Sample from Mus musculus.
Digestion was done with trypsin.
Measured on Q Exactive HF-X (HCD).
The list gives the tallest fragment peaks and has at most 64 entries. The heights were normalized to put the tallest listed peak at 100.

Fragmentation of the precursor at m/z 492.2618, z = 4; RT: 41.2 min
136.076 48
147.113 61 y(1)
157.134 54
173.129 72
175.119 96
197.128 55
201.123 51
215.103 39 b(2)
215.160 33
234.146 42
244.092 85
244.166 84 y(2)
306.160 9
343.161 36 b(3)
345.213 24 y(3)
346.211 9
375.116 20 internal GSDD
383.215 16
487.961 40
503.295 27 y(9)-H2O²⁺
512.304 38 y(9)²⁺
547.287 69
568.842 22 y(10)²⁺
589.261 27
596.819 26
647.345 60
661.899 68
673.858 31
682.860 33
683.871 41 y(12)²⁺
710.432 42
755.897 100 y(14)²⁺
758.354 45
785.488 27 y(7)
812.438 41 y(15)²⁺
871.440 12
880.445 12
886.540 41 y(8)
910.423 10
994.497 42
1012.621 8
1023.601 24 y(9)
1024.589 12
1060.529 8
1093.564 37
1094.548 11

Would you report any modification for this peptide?
None to report.

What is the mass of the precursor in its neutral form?
Multiplying (m/z − 1.00728) by 4 gives a neutral mass of 1965.018 Da.

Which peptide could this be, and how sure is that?
VDQLGSDDIHTALKQTPK
Conf.: secure, 99%

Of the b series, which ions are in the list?
b2 and b3.

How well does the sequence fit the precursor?
Calculated m/z 492.2615 implies an error of +0.7 ppm.

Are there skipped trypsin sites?
1 altogether: after K14.

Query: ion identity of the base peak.
The peak at m/z 755.897 belongs to y(14)²⁺, i.e. the last 14 residues (GSDDIHTALKQTPK), charge 2+.